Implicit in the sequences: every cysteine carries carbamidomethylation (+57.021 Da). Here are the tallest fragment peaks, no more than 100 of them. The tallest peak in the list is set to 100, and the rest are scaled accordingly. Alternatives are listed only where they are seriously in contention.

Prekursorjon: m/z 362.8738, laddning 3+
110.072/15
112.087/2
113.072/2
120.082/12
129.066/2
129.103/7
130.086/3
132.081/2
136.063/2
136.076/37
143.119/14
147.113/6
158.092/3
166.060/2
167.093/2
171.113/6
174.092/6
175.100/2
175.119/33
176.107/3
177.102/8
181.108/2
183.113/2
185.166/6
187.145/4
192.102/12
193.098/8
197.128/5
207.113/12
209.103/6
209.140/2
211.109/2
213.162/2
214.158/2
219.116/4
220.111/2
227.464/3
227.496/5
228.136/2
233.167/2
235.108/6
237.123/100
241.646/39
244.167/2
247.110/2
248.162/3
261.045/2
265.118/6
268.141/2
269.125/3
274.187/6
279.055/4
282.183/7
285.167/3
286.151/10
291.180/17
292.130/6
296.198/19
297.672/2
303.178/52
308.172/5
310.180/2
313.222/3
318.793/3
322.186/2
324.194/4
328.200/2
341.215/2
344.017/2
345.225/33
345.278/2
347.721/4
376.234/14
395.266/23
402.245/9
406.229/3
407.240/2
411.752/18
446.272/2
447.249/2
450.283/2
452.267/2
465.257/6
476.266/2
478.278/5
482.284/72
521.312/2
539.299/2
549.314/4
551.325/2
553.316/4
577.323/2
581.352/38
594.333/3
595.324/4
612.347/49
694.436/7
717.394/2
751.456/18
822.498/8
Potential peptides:
1. TYAGLVHAVR, high
Mods: none
Molecular formula: C49H79N15O13
Precursor error: +1.3 ppm
Explained intensity: 61%
Backbone bonds with an ion: 8 of 9
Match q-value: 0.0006
Order taken from the database: T1-Y2
Annotation: 110.072 = imm. H, 112.087 = imm. R-NH3, 129.066 = internal AG, 136.076 = imm. Y, 143.119 = internal GL-CO, 158.092 = y1-NH3, 171.113 = internal GL, 175.119 = y1, 181.108 = internal HA-CO, 185.166 = internal LV-CO, 207.113 = internal YA-CO, 209.103 = internal HA, 213.162 = internal LV, 235.108 = internal YA, 237.123 = a2, 241.646 = y4^2, 247.110 = b2-H2O, 265.118 = b2, 274.187 = y2, 291.180 = y5^2, 292.130 = internal YAG, 308.172 = internal VHA, 328.200 = y3-NH3, 345.225 = y3, 347.721 = y6^2, 376.234 = y7^2, 407.240 = internal GLVH, 411.752 = y8^2, 465.257 = y4-NH3, 482.284 = y4, 581.352 = y5, 694.436 = y6, 751.456 = y7, 822.498 = y8

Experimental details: Protease used: trypsin. The instrument was Q Exactive HF, and the fragmentation method was HCD.